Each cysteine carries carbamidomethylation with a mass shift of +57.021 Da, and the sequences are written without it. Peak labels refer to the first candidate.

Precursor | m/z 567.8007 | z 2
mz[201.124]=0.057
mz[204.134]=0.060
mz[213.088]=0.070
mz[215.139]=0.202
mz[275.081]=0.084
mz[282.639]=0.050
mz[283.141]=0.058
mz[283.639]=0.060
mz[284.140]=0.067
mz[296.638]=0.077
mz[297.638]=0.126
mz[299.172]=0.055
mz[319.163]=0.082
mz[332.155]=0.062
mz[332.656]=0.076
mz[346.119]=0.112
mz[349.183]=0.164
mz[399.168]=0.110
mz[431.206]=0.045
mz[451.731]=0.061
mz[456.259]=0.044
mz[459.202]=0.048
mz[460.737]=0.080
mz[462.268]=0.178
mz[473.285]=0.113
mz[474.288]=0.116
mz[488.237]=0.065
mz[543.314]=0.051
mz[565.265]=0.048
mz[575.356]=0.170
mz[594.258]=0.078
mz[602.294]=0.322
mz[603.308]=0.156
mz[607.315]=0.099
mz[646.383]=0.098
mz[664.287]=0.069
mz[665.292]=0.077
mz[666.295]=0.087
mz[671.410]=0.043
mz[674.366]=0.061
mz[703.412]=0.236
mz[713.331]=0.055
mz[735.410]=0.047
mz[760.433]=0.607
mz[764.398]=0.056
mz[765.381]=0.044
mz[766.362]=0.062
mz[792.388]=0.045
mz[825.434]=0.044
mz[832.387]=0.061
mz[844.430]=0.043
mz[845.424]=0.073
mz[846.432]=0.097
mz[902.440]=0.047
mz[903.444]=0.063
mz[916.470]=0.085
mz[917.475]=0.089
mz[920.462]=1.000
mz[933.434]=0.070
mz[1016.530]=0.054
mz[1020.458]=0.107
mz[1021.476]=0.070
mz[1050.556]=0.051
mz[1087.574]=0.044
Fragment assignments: {"349.18": "y3+ +SSR", "462.27": "y4+ +I", "575.36": "y5+ +L", "646.38": "y6+ +A", "703.41": "y7+ +G", "760.43": "y8+ +G", "920.46": "y9+ +C", "460.74": "y9++", "215.14": "b2+ +TL", "332.16": "y3-NH3+", "903.44": "y9-NH3+", "451.73": "y9-H2O++", "1016.53": "y10-NH3+", "201.12": "internal IS", "275.08": "internal CGG", "299.17": "internal GGAL", "346.12": "internal CGGA"}
Proposed peptide: TLCGGALISSR [0.99]
Mods: only the fixed ones; Chemical formula: C46H83N15O16S; Precursor mass error: +0.5 ppm; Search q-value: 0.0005; Protein: CLIP domain-containing serine protease (LOC128200367, A0ABM3MDP9); Position in protein: 194-204; Taxon: Galleria mellonella; Residues whose order the peaks leave open: T1-L2, S9-R11

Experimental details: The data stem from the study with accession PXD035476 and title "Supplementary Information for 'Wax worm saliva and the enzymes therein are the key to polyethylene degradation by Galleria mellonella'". Organism: Galleria mellonella. For digestion, trypsin was used. Spectra were acquired on Q Exactive HF.